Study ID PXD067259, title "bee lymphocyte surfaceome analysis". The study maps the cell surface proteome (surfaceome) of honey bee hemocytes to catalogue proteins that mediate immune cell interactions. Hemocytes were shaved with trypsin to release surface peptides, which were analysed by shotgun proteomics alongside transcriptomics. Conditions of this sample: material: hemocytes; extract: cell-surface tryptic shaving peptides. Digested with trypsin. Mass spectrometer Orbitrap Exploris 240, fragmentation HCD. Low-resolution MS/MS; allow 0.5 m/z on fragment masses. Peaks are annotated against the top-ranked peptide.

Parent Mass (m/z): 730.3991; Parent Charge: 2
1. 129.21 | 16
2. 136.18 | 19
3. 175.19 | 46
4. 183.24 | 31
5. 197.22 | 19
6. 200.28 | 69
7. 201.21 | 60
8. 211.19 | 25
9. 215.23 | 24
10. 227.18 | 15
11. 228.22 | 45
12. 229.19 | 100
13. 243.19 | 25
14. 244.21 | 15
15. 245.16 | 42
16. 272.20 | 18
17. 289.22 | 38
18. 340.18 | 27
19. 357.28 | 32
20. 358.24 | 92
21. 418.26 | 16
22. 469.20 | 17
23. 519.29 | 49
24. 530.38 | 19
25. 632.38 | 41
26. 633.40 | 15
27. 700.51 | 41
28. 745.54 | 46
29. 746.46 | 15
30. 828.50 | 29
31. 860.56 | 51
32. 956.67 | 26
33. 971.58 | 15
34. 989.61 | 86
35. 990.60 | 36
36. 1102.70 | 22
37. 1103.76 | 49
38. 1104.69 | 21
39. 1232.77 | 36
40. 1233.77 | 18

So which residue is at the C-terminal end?
Arginine [R].

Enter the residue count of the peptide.
Length: 12 residues.

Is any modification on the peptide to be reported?
Nope.

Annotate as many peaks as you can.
{"a2": 200.28, "y9": 1103.76, "y1": 175.19, "b2": 228.22, "y6": 700.51, "b5": 632.38, "y10": 1232.77, "b3": 357.28, "y7": 828.50, "b3-NH3": 340.18, "y8": 956.67, "b2-NH3": 211.19, "y9+i": 1104.69, "y4": 530.38, "y10+i": 1233.77, "b5+i": 633.40}

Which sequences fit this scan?
  NLEFQQGLLLER 99%

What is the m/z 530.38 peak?
For m/z 530.38, the assignment is y4: the last 4 residues (LLER), charge 1+.

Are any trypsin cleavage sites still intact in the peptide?
No missed sites.